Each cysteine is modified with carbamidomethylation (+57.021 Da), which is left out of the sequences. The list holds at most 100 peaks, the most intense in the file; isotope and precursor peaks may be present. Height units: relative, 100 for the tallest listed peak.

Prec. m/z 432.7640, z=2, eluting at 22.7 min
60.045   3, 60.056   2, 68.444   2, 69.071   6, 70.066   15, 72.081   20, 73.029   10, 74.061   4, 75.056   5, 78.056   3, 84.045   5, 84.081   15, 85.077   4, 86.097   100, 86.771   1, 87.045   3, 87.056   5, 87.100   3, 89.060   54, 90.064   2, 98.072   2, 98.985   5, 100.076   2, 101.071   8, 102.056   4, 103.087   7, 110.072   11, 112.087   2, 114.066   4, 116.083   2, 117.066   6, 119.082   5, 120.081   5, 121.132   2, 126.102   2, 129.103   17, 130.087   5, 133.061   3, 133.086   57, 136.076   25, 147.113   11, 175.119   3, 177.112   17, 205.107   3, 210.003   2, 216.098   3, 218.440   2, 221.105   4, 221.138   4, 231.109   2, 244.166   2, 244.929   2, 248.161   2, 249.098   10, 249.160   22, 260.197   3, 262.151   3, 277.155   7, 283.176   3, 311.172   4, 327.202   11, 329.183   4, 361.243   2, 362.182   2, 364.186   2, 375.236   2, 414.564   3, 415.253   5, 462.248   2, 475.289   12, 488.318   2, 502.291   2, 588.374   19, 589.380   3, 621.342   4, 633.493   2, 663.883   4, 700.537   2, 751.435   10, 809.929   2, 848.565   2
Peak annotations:
147.113 → y1 +K
260.197 → y2 +I
361.243 → y3 +T
475.289 → y5 +GG
588.374 → y6 +I
751.435 → y7 +Y
277.155 → b2 +IY
129.103 → y1-H2O
130.087 → y1-NH3
249.160 → a2
216.098 → internal-GGT
329.183 → internal-IGGT
74.061 → T immonium
84.081 → K-NH3 immonium
86.097 → L/I immonium
136.076 → Y immonium
589.380 → y6+i
Call: IYIGGTIK (confidence 99%)
Modified residues: none | Formula: C41H69N9O11 | Explained intensity: 41% | Backbone bonds with an ion: 6 of 7 | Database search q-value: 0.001 | From protein: Bacterial Ig domain-containing protein (ANACAC_02951, B0MHI9) | Species: Anaerostipes caccae | Measured neutral mass: 863.513 Da

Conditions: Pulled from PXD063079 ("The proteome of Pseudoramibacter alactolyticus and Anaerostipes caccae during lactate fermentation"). Species listed for the study: Anaerostipes caccae and Pseudoramibacter alactolyticus. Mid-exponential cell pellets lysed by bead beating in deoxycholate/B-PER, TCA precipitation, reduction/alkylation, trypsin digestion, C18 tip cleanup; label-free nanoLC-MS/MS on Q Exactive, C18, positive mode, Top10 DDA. Sample conditions: material: cells; time: mid-exponential phase. Protein cleavage by trypsin. The spectra come from Q Exactive, and fragmentation was by HCD.